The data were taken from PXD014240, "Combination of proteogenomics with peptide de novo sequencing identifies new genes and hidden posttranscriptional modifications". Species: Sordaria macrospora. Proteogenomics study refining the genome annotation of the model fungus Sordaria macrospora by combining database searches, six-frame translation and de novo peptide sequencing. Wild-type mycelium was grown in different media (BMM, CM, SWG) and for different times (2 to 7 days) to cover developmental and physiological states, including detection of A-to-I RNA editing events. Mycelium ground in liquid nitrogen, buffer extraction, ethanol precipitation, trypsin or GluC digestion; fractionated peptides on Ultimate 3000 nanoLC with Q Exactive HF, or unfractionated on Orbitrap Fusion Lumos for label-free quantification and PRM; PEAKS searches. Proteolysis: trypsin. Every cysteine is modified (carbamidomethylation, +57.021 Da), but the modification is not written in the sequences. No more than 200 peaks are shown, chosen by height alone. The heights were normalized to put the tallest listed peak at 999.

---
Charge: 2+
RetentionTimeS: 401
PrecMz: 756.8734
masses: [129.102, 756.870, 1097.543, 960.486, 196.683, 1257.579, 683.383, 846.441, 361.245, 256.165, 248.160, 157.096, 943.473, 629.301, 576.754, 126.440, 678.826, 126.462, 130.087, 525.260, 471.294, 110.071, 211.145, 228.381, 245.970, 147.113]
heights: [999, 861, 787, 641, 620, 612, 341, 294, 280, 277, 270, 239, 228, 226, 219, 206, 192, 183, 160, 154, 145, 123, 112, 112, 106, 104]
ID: GVVCHNYGHQLTK
Probability correct: 99%
Not ruled out: n/a
PTMs: only the fixed ones; Bonds covered: 9 of 12; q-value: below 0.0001; Stretches of unproven order: G1-V2, G8-Q10
Ion assignments: 129.102 is a2 | 756.870 is p++ | 1097.543 is y9 | 960.486 is y8 | 1257.579 is y10 | 683.383 is y6 | 846.441 is y7 | 361.245 is y3 | 256.165 is b3 | 248.160 is y2 | 157.096 is b2 | 943.473 is y8-NH3 | 629.301 is y10++ | 576.754 is b10++ | 678.826 is y11++ | 130.087 is y1-NH3 | 471.294 is y4-H2O | 110.071 is imm(H) | 147.113 is y1